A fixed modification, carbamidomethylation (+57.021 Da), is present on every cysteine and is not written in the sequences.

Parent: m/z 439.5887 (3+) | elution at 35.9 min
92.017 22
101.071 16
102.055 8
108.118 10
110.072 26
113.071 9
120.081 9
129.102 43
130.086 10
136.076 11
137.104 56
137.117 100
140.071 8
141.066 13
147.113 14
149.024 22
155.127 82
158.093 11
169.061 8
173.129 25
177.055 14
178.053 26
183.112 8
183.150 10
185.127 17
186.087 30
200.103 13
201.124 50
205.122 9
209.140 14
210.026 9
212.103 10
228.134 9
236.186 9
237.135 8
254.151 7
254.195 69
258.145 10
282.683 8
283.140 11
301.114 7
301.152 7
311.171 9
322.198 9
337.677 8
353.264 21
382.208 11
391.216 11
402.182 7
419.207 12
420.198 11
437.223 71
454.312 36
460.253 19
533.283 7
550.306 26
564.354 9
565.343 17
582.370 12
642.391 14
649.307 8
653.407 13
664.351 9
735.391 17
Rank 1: K[Label:13C(6)15N(2)]NADLNAQTVVK[Label:13C(6)15N(2)] (confident, 99%)
Modifications: a heavy SILAC label on K1 and a heavy SILAC label on K12
Calculated mass: 1315.7431 Da
Precursor mass error: +0.9 ppm
Intensity explained: 47%
Bonds covered: 9 of 11
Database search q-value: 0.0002
Protein: Protein PRRC2C (PRRC2C, Q9Y520)
Residues: 1515-1526
Species: Homo sapiens
Peak assignments:
155.127 y1
254.195 y2
353.264 y3
454.312 y4
582.370 y5
653.407 y6
322.198 b3
437.223 b4
550.306 b5
664.351 b6
735.391 b7
137.117 y1-H2O
236.186 y2-H2O
564.354 y5-H2O
565.343 y5-NH3
282.683 y5-H2O^2+
420.198 b4-NH3
533.283 b5-NH3
283.140 internal AQT-H2O
301.114 internal NAD
301.152 internal AQT
101.071 immonium Q

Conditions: Species of origin: Homo sapiens. Sample conditions: strain: HEK293; material: cells; extract: streptavidin pulldown; silac mix: light naive cells vs heavy SBP-tagged eIF4A1-expressing cells. Digestion of the proteins employed trypsin. Source instrument: Q Exactive.